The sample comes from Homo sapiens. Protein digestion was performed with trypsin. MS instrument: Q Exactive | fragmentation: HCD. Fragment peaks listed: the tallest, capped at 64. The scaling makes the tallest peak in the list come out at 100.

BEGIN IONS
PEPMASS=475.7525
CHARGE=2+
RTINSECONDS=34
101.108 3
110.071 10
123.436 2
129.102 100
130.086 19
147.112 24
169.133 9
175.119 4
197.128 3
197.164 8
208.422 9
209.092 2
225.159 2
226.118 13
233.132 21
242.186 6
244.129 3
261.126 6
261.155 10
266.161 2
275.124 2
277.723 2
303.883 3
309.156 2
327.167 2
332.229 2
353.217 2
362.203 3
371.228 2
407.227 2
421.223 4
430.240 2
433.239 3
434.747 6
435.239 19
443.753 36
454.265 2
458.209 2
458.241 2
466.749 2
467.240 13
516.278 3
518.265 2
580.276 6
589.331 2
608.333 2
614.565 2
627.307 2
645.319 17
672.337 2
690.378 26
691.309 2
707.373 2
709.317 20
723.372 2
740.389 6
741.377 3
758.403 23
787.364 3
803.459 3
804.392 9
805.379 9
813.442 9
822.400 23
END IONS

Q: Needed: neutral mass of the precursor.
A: The expression (m/z − 1.00728) × 2 evaluates to 949.490 Da.

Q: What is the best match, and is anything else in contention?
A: {"KLEM[Oxidation]ATNK": "confident, 99%"}

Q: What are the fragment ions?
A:
  129.102 y(1)-H2O
  443.753 precursor-CH4SO²⁺
  147.112 y(1)
  758.403 y(7)-CH4SO
  822.400 y(7)
  709.317 y(6)
  130.086 y(1)-NH3
  645.319 y(6)-CH4SO
  467.240 precursor-NH3²⁺
  261.155 y(2)
  805.379 y(7)-NH3
  804.392 b(7)
  242.186 b(2)
  580.276 y(5)
  740.389 b(7)-CH4SO
  244.129 y(2)-NH3
  787.364 b(7)-NH3
  516.278 y(5)-CH4SO
  101.108 a(1)
  362.203 y(3)
  433.239 y(4)
  371.228 b(3)
  466.749 precursor-H2O²⁺
  225.159 b(2)-NH3
  691.309 y(6)-H2O
  454.265 b(4)-CH4SO
  353.217 b(3)-H2O
  672.337 b(6)-H2O
  518.265 b(4)

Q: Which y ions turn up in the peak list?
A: y1, y2, y3, y4, y5, y6 and y7.